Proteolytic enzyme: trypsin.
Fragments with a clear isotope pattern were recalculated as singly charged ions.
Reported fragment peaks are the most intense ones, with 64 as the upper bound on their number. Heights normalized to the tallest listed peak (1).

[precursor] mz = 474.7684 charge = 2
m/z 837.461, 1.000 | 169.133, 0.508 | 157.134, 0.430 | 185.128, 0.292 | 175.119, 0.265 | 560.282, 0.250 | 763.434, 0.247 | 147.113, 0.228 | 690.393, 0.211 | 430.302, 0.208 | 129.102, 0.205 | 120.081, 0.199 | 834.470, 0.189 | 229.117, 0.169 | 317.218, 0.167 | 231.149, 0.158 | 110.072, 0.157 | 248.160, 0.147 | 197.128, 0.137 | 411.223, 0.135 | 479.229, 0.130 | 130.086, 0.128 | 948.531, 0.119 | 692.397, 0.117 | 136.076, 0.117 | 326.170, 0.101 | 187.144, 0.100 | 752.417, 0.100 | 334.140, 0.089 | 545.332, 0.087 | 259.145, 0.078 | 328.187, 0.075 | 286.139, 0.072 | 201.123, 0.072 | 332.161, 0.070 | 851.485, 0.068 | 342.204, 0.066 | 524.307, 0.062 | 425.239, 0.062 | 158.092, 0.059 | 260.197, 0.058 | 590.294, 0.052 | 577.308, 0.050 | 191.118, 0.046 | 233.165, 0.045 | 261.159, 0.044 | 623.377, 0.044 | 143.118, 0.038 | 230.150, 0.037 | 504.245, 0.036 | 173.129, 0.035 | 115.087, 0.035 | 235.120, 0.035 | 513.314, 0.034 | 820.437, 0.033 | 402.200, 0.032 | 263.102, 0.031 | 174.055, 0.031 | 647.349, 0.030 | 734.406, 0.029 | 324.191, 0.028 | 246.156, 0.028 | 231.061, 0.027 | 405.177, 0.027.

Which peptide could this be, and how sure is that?
PVEVLYTK
Match confidence: highly likely

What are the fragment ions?
169.133 a2, 147.113 y1, 129.102 y1-H2O, 248.160 y2, 197.128 b2, 411.223 y3, 130.086 y1-NH3, 136.076 imm(Y), 326.170 b3, 752.417 y6, 328.187 int(VEV), 851.485 y7, 342.204 int(EVL), 524.307 y4, 425.239 b4, 623.377 y5, 230.150 y2-H2O, 734.406 y6-H2O, 324.191 int(EVL-H2O)

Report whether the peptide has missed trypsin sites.
No.

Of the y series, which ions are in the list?
y1, y2, y3, y4, y5, y6 and y7.

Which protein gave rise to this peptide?
SFRICE_000837 (SFRICE_000837, A0A2H1VKX4, Spodoptera frugiperda), residues 784 to 791 (shared; other genes: 2).